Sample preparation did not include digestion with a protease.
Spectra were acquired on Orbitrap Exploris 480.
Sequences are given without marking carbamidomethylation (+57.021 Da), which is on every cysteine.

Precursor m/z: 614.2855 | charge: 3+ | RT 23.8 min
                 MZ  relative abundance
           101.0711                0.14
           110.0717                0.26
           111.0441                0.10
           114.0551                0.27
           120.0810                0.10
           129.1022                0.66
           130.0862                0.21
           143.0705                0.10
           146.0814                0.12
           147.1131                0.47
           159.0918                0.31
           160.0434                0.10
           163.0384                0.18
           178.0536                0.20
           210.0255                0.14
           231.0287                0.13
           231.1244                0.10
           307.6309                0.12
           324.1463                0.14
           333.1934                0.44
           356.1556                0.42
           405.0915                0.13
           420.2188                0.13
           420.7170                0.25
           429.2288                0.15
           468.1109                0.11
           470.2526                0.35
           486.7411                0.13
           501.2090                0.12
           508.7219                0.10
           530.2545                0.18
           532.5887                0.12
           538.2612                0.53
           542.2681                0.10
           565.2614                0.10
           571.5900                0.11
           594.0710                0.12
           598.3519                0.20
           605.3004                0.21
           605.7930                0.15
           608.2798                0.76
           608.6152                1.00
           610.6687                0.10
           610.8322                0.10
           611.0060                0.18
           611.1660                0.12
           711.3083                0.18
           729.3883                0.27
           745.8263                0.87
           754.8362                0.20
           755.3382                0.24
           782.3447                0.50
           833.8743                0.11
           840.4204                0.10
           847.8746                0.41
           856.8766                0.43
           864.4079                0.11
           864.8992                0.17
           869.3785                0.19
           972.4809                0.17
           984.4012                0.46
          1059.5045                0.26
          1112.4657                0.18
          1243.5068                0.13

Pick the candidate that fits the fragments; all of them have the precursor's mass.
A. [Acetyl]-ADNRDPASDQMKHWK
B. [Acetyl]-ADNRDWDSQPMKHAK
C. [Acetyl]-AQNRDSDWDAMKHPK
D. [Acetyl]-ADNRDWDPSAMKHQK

[Acetyl]-ADNRDPASDQMKHWK, listed as A. b and y ions matched: 22 for A, 5 for B, 5 for C and 5 for D.

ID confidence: 99%
Annotation: imm. Q at 101.0711, imm. H at 110.0717, b1 at 114.0551, y1-H2O at 129.1022, y1-NH3 at 130.0862, y1 at 147.1131, imm. W at 159.0918, b5 2+ at 307.6309, HW internal at 324.1463, y2 at 333.1934, b6 2+ at 356.1556, y6-NH3 2+ at 420.7170, y6 2+ at 429.2288, y3 at 470.2526, y7 2+ at 486.7411, DNRD internal at 501.2090, y8 2+ at 530.2545, y13 3+ at 538.2612, y4 at 598.3519, y10-H2O 2+ at 605.3004, y10-NH3 2+ at 605.7930, prec-H2O 3+ at 608.2798, prec-NH3 3+ at 608.6152, b6 at 711.3083, y5 at 729.3883, b13-H2O 2+ at 745.8263, b13 2+ at 754.8362, b13 2+ isotope at 755.3382, b7 at 782.3447, y6-NH3 at 840.4204, b14 2+ at 847.8746, y14 2+ at 864.4079, b8 at 869.3785, y7 at 972.4809, b9 at 984.4012, y8 at 1059.5045, b10 at 1112.4657, b11 at 1243.5068